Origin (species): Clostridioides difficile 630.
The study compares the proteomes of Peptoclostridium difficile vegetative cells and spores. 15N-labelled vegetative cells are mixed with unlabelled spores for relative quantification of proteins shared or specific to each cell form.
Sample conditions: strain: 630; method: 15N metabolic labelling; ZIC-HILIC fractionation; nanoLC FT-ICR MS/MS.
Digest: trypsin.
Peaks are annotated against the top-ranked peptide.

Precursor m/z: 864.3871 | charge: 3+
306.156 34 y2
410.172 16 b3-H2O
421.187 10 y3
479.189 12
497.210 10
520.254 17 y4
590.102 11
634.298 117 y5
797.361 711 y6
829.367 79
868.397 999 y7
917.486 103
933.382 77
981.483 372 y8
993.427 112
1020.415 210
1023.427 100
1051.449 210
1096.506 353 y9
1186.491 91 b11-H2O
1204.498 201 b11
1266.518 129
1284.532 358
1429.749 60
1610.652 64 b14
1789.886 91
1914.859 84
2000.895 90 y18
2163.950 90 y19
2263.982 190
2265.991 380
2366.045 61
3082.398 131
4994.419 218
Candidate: YYTYSGGAHGFYQDIAYNVDMR (almost certain)
PTMs: none | Formula: C118H159N29O36S | Calculated monoisotopic mass: 2590.1223 Da | Precursor error: +6.6 ppm | Share of listed intensity explained: 55% | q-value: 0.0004 | From protein: Copper amine oxidase domain-containing protein (CD630_05430, Q188Y8) | Position in protein: 164-185 | Organism: Clostridioides difficile | Measured neutral mass: 2590.139 Da